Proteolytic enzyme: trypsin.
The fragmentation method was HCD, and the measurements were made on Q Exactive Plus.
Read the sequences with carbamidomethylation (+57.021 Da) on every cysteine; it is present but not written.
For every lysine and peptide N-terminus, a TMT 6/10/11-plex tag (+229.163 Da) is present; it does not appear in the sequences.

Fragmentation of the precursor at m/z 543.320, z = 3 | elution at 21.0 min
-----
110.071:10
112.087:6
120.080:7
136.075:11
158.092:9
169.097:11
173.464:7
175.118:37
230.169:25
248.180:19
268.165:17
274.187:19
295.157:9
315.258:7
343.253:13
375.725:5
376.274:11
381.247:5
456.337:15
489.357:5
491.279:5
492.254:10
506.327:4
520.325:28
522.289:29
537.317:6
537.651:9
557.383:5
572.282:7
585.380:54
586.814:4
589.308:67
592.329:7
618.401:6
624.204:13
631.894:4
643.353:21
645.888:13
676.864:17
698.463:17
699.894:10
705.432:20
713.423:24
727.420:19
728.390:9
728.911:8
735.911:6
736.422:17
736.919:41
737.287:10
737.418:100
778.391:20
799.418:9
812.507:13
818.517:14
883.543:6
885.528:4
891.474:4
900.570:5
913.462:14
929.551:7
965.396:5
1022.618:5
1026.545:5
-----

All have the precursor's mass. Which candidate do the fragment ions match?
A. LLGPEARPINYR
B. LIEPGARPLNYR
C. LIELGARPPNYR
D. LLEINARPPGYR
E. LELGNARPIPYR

Select D (LLEINARPPGYR).

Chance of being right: 0.99
Fragment ions: imm(R-NH3) (112.087), imm(Y) (136.075), y1-NH3 (158.092), y1 (175.118), intact tag (230.169), y5²⁺ (295.157), a1 (315.258), b1 (343.253), b2 (456.337), y4 (492.254), b7²⁺ (520.325), y9²⁺ (522.289), precursor-H2O³⁺ (537.317), precursor-H2O³⁺ M+1 (537.651), a3 (557.383), y5-NH3 (572.282), b3 (585.380), y10²⁺ (586.814), y5 (589.308), y11²⁺ (643.353), b10²⁺ (645.888), b4 (698.463), b11²⁺ (727.420), y7-NH3 (799.418), b5 (812.507), b6 (883.543), y8-NH3 (913.462), b7-NH3 (1022.618), y9-NH3 (1026.545)